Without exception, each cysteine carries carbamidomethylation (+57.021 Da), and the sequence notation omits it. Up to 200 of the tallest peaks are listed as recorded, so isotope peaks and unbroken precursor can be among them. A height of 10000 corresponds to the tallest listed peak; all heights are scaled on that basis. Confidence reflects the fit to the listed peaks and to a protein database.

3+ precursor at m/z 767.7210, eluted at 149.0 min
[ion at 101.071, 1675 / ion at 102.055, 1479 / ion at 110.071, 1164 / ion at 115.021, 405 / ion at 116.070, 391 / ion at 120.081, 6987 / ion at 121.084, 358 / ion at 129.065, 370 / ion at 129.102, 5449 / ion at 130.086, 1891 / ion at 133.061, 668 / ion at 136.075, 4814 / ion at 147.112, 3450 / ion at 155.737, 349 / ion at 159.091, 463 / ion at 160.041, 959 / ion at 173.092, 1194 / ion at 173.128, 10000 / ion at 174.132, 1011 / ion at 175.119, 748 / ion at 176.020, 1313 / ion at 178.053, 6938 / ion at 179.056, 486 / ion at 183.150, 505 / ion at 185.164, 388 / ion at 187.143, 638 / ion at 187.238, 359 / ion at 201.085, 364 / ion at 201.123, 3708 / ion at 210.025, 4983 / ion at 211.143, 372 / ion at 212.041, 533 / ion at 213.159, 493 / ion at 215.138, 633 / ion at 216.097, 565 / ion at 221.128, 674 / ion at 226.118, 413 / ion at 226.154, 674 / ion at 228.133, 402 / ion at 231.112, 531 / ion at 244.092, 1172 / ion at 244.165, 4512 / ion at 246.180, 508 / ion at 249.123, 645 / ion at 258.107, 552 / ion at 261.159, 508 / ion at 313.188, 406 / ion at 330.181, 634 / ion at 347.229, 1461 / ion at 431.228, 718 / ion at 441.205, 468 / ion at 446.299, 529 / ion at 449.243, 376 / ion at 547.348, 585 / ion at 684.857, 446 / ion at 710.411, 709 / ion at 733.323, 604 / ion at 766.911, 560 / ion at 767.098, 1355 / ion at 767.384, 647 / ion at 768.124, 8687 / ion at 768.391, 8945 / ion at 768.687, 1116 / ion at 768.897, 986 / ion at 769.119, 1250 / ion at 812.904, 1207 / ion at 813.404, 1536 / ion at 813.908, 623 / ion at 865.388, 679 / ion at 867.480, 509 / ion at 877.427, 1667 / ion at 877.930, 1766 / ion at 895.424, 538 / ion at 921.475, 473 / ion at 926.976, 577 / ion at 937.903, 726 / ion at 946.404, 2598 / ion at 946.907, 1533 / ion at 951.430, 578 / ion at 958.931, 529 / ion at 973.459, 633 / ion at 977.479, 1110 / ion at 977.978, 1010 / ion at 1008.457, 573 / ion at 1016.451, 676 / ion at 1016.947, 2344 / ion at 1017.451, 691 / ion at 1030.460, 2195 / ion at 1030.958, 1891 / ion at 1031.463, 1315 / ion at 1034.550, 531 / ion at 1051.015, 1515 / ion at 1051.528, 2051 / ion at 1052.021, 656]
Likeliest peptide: SIFTVEGAEKEDEGVYTVTVK - high, 99%
Mods: none
Intensity explained: 45%
Bond coverage: 11 of 20
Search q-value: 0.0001
From protein: Myosin-binding protein C, cardiac-type (MYBPC3, Q14896)
Protein's organism: Homo sapiens
Observed mass: 2300.141 Da
Residues whose order the peaks leave open: S1-I2, G7-V15
Matched peaks: 101.071 -> int(GA-28), 102.055 -> Imm-E, 120.081 -> Imm-F, 121.084 -> Imm-F 13C, 129.065 -> int(GA), 129.102 -> y1-18, 130.086 -> y1-17, 136.075 -> Imm-Y, 147.112 -> y1, 173.092 -> int(AE-28), 173.128 -> a2, 174.132 -> a2 13C, 201.085 -> int(AE), 201.123 -> b2, 215.138 -> y4-17^2, 221.128 -> int(FT-28), 231.112 -> int(FT-18), 246.180 -> y2, 249.123 -> int(FT), 258.107 -> int(EGA), 261.159 -> int(IF), 330.181 -> b3-18, 347.229 -> y3, 431.228 -> b4-18, 446.299 -> y4, 449.243 -> b4, 547.348 -> y5, 710.411 -> y6, 812.904 -> y15^2, 813.404 -> y15^2 13C, 813.908 -> y15^2 13C2, 877.427 -> y16^2, 877.930 -> y16^2 13C, 926.976 -> y17^2, 977.479 -> y18^2, 977.978 -> y18^2 13C, 1051.015 -> y19^2

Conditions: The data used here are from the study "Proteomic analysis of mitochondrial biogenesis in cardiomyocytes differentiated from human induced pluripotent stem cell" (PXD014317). The study covers Homo sapiens and Mus musculus. Recorded for this sample: material: iPSC-derived cardiomyocytes; time: day 13 of differentiation; extract: mitochondria-enriched protein extract. Cleaved with trypsin. Recorded on Q Exactive.